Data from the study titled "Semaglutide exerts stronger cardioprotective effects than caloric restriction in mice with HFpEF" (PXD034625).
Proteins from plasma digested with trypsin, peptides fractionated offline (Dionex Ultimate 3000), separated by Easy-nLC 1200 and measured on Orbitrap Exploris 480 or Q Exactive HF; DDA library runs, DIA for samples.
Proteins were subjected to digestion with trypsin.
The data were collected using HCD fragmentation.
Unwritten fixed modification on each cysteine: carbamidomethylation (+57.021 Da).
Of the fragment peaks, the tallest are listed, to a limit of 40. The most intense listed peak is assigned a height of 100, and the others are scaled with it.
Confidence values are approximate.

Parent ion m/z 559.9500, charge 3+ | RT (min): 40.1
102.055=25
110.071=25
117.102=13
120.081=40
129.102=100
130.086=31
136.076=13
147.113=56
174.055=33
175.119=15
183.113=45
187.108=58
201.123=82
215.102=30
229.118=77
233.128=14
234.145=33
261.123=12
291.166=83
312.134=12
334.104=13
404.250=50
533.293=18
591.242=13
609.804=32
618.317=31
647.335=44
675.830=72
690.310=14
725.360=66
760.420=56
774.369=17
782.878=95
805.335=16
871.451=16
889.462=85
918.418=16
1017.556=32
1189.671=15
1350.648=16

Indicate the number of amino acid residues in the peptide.
It contains 14 residues.

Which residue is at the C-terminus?
Lysine [K].

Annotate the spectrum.
y(1) 147.113 | y(2) 234.145 | y(3) 291.166 | y(4) 404.250 | y(5) 533.293 | y(6) 647.335 | y(7) 760.420 | y(8) 889.462 | y(9) 1017.556 | y(10)++ 618.317 | y(11) 1350.648 | y(11)++ 675.830 | y(12)++ 725.360 | y(13)++ 782.878 | b(2) 229.118 | b(7) 918.418 | y(1)-H2O 129.102 | y(1)-NH3 130.086 | y(8)-H2O 871.451 | y(10)-NH3++ 609.804 | y(13)-NH3++ 774.369 | a(2) 201.123 | DV-CO internal 187.108 | DV internal 215.102 | DW(diox) internal 334.104 | DW(diox)KE internal 591.242 | immonium E 102.055

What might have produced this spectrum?
1) LDVDW(diox)KELNELGSK, fairly high

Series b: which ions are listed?
b2 and b7.

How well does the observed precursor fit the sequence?
Calculated m/z: 559.9492; error: +1.5 ppm.

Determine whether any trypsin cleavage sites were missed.
The peptide has 1, after K6.